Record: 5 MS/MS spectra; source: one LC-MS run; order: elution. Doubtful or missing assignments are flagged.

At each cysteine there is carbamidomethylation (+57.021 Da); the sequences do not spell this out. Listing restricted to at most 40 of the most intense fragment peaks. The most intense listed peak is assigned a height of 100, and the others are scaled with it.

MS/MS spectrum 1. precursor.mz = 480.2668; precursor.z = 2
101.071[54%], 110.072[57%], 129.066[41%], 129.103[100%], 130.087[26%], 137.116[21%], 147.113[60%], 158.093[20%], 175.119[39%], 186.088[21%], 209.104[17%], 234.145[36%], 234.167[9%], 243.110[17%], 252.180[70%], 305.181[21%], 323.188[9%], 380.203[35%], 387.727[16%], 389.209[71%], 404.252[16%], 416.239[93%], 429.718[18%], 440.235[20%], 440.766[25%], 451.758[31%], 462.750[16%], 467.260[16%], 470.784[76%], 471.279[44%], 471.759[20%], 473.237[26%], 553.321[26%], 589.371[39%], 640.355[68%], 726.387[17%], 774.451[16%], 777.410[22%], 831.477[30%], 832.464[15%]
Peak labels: 147.113 is y1, 234.145 is y2, 305.181 is y3, 404.252 is y4, 589.371 is y6, 774.451 is y8, 387.727 is y8 2+, 831.477 is y9, 416.239 is y9 2+, 451.758 is y10 2+, 129.066 is b2, 186.088 is b3, 243.110 is b4, 726.387 is b9, 129.103 is y1-H2O, 130.087 is y1-NH3, 101.071 is a2, 158.093 is a3, 471.759 is precursor-NH3 2+
ID: GAGGQGKVASK
Posterior probability: 0.99
Alternatives: none
Precursor mass error: -0.6 ppm; Bond coverage: 9 of 10

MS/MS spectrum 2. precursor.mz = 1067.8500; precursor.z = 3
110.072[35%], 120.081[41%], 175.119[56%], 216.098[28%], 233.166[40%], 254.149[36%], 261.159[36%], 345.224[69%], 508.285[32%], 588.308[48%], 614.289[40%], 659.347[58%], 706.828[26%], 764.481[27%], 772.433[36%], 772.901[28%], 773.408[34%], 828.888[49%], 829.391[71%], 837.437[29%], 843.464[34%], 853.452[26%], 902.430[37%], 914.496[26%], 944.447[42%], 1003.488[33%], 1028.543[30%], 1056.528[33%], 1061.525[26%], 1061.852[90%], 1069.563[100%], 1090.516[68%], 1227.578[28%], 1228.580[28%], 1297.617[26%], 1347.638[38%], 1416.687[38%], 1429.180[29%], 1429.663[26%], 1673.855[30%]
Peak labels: 175.119 is y1, 345.224 is y3, 588.308 is y5, 659.347 is y6, 1003.488 is y10, 1090.516 is y11, 1227.578 is y12, 614.289 is y12 2+, 829.391 is y16 2+, 1347.638 is y25 2+, 508.285 is b5, 772.901 is b14 2+, 1056.528 is b19 2+, 1429.180 is b27 2+, 254.149 is b3-H2O, 1061.852 is precursor-H2O 3+, 110.072 is H immonium, 120.081 is F immonium, 773.408 is b14 2+ M+1, 1228.580 is y12 M+1
ID: ASLVHVGSRPYTEFPFGQ(deam)HSSGEAAQDAVR
Posterior probability: 0.70
Alternatives: ASLVHVGSRPYTEFPFGQHSSGEAAQDAVR via the M+1 peak 0.15

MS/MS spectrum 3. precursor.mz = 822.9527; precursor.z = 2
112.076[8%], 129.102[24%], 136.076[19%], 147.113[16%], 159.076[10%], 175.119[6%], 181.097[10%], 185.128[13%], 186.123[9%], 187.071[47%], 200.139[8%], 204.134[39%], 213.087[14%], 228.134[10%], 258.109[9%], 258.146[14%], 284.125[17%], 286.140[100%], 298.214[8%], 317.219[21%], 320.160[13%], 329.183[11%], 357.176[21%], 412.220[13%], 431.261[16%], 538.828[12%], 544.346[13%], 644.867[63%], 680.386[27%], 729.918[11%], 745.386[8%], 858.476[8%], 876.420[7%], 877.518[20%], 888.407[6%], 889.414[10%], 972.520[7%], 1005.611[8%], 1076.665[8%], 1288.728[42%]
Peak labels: 147.113 is y1, 204.134 is y2, 317.219 is y3, 431.261 is y4, 544.346 is y5, 877.518 is y8, 1005.611 is y9, 538.828 is y10 2+, 1288.728 is y12, 644.867 is y12 2+, 680.386 is y13 2+, 729.918 is y14 2+, 187.071 is b2, 286.140 is b3, 357.176 is b4, 129.102 is y1-H2O, 186.123 is y2-H2O, 159.076 is a2, 258.146 is a3, 329.183 is a4, 200.139 is AK internal, 213.087 is PD internal, 228.134 is LN internal, 284.125 is APD internal, 412.220 is PDAK internal
ID: GEVAPDAKSFVLNLGK
Posterior probability: 0.99
Alternatives: none
Precursor mass error: +1.6 ppm; Bond coverage: 11 of 15

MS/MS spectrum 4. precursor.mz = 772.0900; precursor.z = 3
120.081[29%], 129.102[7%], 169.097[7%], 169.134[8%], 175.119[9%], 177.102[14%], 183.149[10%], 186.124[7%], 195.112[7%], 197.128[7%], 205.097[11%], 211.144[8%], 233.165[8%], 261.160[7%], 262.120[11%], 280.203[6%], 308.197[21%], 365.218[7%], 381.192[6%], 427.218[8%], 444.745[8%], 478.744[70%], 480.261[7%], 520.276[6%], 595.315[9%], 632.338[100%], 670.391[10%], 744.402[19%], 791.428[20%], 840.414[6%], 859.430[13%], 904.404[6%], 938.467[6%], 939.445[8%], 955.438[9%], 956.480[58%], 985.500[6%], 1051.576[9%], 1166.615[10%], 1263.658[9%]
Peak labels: 175.119 is y1, 744.402 is y6, 859.430 is y7, 956.480 is y8, 478.744 is y8 2+, 1166.615 is y10, 1263.658 is y11, 632.338 is y11 2+, 261.160 is b2, 1051.576 is b10, 938.467 is y8-H2O, 939.445 is y8-NH3, 233.165 is a2, 169.097 is PA internal, 169.134 is PV-CO internal, 183.149 is IP-CO internal, 195.112 is PP internal, 197.128 is PV internal, 211.144 is IP internal, 308.197 is PPI internal, 365.218 is PAPV internal, 427.218 is PLSE internal, 520.276 is PPIPN(deam) internal, 120.081 is F immonium
ID: FIPLSEPAPVPPIPN(deam)EQQLAR
Posterior probability: 0.85
Alternatives: none
Precursor mass error: +4.9 ppm; Bond coverage: 7 of 20

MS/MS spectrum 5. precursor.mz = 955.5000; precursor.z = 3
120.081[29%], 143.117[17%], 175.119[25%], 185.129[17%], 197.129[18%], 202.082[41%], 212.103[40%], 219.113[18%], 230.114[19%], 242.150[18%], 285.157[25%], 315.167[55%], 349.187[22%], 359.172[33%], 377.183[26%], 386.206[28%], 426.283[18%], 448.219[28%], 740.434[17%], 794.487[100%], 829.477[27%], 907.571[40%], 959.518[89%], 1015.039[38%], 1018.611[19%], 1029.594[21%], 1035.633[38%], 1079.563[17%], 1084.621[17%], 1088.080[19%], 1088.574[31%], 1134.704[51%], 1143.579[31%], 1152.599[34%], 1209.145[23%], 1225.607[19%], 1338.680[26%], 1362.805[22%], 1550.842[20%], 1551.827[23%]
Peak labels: 175.119 is y1, 1225.607 is y10, 1338.680 is y11, 959.518 is y17 2+, 1088.080 is y19 2+, 1152.599 is y20 2+, 1209.145 is y21 2+, 230.114 is b3, 377.183 is b4, 448.219 is b5, 1143.579 is b11, 1015.039 is y18-NH3 2+, 1079.563 is y19-NH3 2+, 212.103 is b3-H2O, 359.172 is b4-H2O, 349.187 is a4, 185.129 is AL internal, 197.129 is PV internal, 219.113 is AF internal, 285.157 is VNA internal, 120.081 is F immonium, 1088.574 is y19 2+ M+1
ID: ASAFALQ(deam)EQPVVNAVIDDTTKEVVYR
Posterior probability: 0.35
Alternatives: ASAFALQEQPVVNAVIDDTTKEVVYR via the M+1 peak 0.30; ASAFALQEQ(deam)PVVNAVIDDTTKEVVYR 0.25

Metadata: Source organism: Homo sapiens. Experimental condition: material: prostate tissue, formalin-fixed paraffin-embedded; method: Super-SILAC spike-in standard, SAX fractionation, Q Exactive; extract: whole cell protein extract, FASP digest. Enzymatic digestion was performed using trypsin. Which fragmentation method? HCD.